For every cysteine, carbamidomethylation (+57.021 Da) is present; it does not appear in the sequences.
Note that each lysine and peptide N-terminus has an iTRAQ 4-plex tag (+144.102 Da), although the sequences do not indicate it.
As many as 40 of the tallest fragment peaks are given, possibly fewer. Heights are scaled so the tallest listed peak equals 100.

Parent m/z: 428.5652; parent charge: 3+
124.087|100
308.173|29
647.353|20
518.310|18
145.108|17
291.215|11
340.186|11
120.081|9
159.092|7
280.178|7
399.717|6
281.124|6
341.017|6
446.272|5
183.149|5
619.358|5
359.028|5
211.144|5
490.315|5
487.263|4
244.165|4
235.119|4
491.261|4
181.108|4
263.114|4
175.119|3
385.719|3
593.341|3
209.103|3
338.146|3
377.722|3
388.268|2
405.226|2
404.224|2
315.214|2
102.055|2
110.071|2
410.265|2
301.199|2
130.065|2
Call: TSATWFALSR (fairly confident)
PTMs: only the fixed ones; Elemental formula: C56[13C]3H90N15[15N]O16; Calculated mass: 1282.6792 Da; Mass error: -4.2 ppm; Share of listed intensity explained: 15%; Bond coverage: 4 of 9; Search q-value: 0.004; Observed mass: 1282.674 Da; Order not shown by the fragments: T1-A3, T4-W5, A7-S9
Interpreted peaks: y1 (175.12), y4 (446.27), y5 (593.34), b3 (404.22), b4-H2O (487.26), imm. F (120.08), imm. W (159.09), intact tag (145.11)

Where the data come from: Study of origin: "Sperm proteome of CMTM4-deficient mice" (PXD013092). The specimen is from Mus musculus. Proteins were digested with trypsin. These spectra were measured on Q Exactive.